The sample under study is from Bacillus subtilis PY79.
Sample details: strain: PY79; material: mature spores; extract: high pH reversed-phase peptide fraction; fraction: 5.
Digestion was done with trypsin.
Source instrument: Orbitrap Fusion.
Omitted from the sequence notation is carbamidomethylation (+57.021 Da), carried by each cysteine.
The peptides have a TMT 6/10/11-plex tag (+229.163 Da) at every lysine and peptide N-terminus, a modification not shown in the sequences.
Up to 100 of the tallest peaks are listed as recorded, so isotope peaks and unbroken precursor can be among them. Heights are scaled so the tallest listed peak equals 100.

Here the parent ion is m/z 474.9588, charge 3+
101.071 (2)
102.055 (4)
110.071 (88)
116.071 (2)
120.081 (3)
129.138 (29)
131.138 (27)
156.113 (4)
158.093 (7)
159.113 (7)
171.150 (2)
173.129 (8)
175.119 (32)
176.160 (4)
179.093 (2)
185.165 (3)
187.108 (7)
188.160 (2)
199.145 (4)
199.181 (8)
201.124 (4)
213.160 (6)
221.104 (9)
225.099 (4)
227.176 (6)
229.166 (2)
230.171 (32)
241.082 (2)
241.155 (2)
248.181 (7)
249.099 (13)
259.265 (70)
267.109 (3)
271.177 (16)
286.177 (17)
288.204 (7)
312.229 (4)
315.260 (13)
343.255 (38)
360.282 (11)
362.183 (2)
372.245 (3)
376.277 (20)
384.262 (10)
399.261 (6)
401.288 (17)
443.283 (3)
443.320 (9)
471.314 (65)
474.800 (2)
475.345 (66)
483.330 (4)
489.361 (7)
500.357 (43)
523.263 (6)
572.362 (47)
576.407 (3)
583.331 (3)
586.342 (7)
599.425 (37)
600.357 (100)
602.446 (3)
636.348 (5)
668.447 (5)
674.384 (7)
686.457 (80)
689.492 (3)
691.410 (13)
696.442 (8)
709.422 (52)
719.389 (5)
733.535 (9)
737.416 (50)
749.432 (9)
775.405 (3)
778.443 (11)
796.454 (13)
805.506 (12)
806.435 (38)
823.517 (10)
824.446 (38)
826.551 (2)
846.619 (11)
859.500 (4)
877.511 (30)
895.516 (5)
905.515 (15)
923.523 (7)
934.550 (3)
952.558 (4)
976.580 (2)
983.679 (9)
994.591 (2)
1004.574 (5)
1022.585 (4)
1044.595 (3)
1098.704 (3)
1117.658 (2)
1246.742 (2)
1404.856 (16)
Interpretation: LQEHSVVLIR
Reliability: near certain, 99%
Modifications: only the fixed ones | Formula: C61[13C]4H112N17[15N]O17 | Error: -0.8 ppm | Cleavages seen: 9 of 9 | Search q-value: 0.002 | Source protein: Small ribosomal subunit protein uS12 (rpsL, P21472) | Organism: Bacillus subtilis | Precursor neutral mass: 1421.855 Da
Explained peaks: 101.071 Q immonium, 102.055 E immonium, 110.071 H immonium, 129.138 reporter ion, 131.138 reporter ion, 158.093 y1-NH3, 159.113 int(SV-CO), 171.150 int(VV-CO), 175.119 y1, 185.165 int(VL-CO), 187.108 int(SV), 199.145 int(VV), 199.181 int(LI-CO), 213.160 int(VL), 225.099 int(HS), 227.176 int(LI), 230.171 intact tag, 249.099 int(EH-H2O), 267.109 int(EH), 271.177 y2-NH3, 286.177 int(SVV), 288.204 y2, 312.229 int(VVL), 315.260 a1, 343.255 b1, 384.262 y3-NH3, 399.261 int(SVVL), 401.288 y3, 443.320 a2, 471.314 b2, 483.330 y4-NH3, 500.357 y4, 572.362 a3, 583.331 b3-NH3, 599.425 y5, 600.357 b3, 668.447 y6-H2O, 686.457 y6, 709.422 a4, 737.416 b4, 796.454 a5, 805.506 y7-H2O, 806.435 b5-H2O, 823.517 y7, 824.446 b5, 895.516 a6, 923.523 b6, 934.550 y8-H2O, 952.558 y8, 994.591 a7, 1004.574 b7-H2O, 1022.585 b7, 1117.658 b8-H2O